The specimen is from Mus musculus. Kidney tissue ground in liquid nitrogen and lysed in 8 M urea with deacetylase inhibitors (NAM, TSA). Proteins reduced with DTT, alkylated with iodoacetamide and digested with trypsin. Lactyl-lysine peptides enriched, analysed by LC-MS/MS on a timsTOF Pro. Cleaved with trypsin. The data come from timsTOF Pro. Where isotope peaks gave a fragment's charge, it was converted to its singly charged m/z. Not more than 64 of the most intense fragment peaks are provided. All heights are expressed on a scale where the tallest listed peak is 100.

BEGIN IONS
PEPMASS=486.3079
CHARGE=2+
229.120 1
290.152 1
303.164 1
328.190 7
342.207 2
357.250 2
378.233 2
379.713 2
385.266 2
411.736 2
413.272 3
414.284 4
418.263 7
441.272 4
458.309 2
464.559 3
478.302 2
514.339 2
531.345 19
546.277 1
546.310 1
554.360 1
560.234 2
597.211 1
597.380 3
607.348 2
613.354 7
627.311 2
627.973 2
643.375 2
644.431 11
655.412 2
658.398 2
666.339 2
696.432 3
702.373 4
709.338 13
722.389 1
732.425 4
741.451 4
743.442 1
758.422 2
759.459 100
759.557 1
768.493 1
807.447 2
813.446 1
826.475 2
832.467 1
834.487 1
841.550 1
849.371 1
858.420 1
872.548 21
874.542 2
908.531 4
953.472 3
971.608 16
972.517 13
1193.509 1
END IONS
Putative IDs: {"VLDILGK[hydroxyisobutyryl]K": "75%", "VLDILGKK[hydroxyisobutyryl]": "15%"}
Observed mass: 970.601 Da
Matched peaks, assuming the first: 418.263 y3, 531.345 y4, 644.431 y5, 759.459 y6, 872.548 y7, 328.190 b3, 441.272 b4, 554.360 b5, 741.451 y6-18, 971.608 precursor, 229.120 internal LD